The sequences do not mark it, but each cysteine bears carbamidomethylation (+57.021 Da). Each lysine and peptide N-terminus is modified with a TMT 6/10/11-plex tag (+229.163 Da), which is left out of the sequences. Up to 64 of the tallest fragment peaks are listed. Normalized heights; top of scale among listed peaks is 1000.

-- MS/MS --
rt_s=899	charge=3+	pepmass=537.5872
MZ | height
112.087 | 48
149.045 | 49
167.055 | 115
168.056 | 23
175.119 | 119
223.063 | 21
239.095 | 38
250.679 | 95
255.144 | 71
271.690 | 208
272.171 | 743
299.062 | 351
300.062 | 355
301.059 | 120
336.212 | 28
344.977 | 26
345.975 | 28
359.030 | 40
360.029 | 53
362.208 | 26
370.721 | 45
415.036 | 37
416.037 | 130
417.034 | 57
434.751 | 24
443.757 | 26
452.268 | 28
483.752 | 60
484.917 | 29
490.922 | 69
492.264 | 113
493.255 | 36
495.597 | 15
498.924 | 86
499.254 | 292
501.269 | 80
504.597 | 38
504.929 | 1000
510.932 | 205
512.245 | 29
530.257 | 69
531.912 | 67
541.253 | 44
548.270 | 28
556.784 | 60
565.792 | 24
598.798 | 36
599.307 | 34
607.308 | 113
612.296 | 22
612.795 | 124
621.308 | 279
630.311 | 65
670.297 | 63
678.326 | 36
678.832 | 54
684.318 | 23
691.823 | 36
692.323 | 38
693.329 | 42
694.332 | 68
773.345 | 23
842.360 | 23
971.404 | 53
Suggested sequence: RRES[Phospho]QDEEPR
Confidence in the match: 99%
Mods: phosphorylation on S4
Molecular formula: C58[13C]4H105N21[15N]O26P
Precursor error: -0.9 ppm
Bond coverage: 6 of 9
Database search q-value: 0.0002
From protein: Epidermal growth factor receptor kinase substrate 8-like protein 2 (Eps8l2, Q99K30)
Protein positions: 239-248
Precursor neutral mass: 1609.740 Da
Annotation: 112.087 (Imm-R-NH3), 175.119 (y1+), 255.144 (y2-NH3+), 271.690 (b2++), 272.171 (y2+), 336.212 (b3++), 370.721 (b4-H3PO4++), 434.751 (b5-H3PO4++), 492.264 (b6-H3PO4++), 504.929 (precursor-H3PO4+++), 512.245 (y4-H2O+), 530.257 (y4+), 531.912 (precursor-NH3+++), 541.253 (b6++), 556.784 (b7-H3PO4++), 621.308 (b8-H3PO4++), 670.297 (b8++), 773.345 (y6+), 842.360 (y7-H3PO4+), 971.404 (y8-H3PO4+)

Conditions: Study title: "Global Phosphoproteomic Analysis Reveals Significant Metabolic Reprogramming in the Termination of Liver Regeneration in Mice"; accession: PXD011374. Sample species: Mus musculus. Sample details: material: liver; extract: phosphopeptides (IMAC enrichment). Protein digestion was performed with trypsin. Instrument and fragmentation method: Q Exactive Plus, HCD.